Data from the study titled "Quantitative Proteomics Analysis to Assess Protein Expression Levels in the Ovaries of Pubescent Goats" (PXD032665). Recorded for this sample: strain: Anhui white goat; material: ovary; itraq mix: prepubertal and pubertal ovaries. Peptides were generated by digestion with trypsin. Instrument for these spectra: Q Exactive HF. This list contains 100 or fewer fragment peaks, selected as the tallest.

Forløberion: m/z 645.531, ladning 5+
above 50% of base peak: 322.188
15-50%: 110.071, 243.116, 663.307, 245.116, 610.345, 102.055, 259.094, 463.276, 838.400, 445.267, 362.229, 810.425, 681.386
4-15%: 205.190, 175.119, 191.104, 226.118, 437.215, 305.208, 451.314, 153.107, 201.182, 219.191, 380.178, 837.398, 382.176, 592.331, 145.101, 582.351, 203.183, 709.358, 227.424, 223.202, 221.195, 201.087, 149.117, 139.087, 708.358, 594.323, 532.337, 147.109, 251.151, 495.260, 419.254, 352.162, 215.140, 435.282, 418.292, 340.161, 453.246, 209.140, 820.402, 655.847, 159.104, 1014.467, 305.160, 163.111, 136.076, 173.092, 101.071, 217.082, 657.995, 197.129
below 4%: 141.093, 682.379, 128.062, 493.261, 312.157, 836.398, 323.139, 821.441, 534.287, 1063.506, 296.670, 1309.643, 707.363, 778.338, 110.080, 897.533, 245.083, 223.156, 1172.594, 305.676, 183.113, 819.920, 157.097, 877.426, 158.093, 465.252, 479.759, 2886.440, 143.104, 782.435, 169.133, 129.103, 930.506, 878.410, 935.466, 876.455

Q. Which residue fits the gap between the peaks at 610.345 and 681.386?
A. The observed gap, 71.041, agrees with the residue mass of alanine (A), 71.037.

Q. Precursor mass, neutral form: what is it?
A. The m/z less the proton mass (1.00728), all multiplied by 5, is 3222.619 Da.

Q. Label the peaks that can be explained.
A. 175.119: y1 +R, 322.188: y2 +F, 437.215: y3 +N[Deamidated], 663.307: y5 +PE, 778.338: y6 +D, 1014.467: y8 +HV, 657.995: y13+++, 362.229: b1 +[iTRAQ8plex]-G, 463.276: b2 +T, 610.345: b3 +F, 681.386: b4 +A, 810.425: b5 +E, 158.093: y1-NH3, 305.160: y2-NH3, 445.267: b2-H2O, 592.331: b3-H2O, 435.282: a2, 582.351: a3, 782.435: a5, 173.092: int(AE-CO), 201.087: int(AE), 217.082: int(SE), 223.156: int(LH-CO), 251.151: int(LH), 312.157: int(VDP), 352.162: int(HVD), 102.055: immonium E, 110.071: immonium H

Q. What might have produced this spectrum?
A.
* [iTRAQ8plex]-GTFAELSELHC[Carbamidomethyl]DK[iTRAQ8plex]LHVDPEN[Deamidated]FR, firm, 99%

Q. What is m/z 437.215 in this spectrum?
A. m/z 437.215 is identified as y3, representing the last 3 residues (NFR), charge 1+.

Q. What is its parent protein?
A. Hemoglobin subunit beta-C (HBBC, P02078), residues 79 to 100.

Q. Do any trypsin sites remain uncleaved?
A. After K13; 1 in total.